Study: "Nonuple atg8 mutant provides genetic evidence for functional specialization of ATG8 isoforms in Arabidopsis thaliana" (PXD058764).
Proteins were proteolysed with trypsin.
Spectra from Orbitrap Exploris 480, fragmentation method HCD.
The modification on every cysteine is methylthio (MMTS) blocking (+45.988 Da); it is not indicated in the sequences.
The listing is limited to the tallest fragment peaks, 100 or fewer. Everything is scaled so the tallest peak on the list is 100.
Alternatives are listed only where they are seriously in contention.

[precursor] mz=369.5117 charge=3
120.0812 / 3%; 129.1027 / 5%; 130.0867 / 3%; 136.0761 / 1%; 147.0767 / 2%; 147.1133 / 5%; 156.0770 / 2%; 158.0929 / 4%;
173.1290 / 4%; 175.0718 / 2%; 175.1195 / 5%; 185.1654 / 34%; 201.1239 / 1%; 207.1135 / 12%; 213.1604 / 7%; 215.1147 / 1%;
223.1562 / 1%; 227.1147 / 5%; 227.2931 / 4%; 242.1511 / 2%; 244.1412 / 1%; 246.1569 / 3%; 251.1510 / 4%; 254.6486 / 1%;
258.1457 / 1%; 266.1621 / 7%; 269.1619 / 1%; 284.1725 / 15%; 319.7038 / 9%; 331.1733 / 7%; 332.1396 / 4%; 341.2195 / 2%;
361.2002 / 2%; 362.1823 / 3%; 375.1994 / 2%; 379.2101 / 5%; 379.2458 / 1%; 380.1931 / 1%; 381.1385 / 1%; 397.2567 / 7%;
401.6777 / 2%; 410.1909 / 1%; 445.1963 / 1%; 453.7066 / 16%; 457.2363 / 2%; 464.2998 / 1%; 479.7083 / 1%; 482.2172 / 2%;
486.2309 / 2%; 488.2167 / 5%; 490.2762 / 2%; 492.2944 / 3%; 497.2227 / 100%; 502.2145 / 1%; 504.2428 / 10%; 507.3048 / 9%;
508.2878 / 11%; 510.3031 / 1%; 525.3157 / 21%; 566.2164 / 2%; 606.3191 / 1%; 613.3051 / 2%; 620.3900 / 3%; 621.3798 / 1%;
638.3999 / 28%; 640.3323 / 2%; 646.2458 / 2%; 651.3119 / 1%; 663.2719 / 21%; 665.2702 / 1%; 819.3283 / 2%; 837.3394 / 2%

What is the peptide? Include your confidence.
ISSRPGQCGR (firm)

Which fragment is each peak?
158.0929 y(1)-NH3+ | 173.1290 a(2)+ | 175.1195 y(1)+ | 201.1239 b(2)+ | 215.1147 y(2)-NH3+ | 331.1733 int(SSR) | 332.1396 y(6)++ | 381.1385 y(3)+ | 401.6777 y(7)-NH3++ | 410.1909 y(7)++ | 445.1963 y(8)-NH3++ | 453.7066 y(8)++ | 488.2167 y(9)-H2O++ | 497.2227 y(9)++ | 566.2164 y(5)+ | 646.2458 y(6)-NH3+ | 663.2719 y(6)+

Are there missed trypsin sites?
Zero.

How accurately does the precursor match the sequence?
The theoretical value, m/z 369.5113, yields a relative error of +1.1 ppm.

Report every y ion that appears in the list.
y1, y3, y5, y6, y7, y8 and y9.

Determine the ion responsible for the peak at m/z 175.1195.
The identity of the m/z 175.1195 peak is y(1)+: the last residue (R), charge 1+.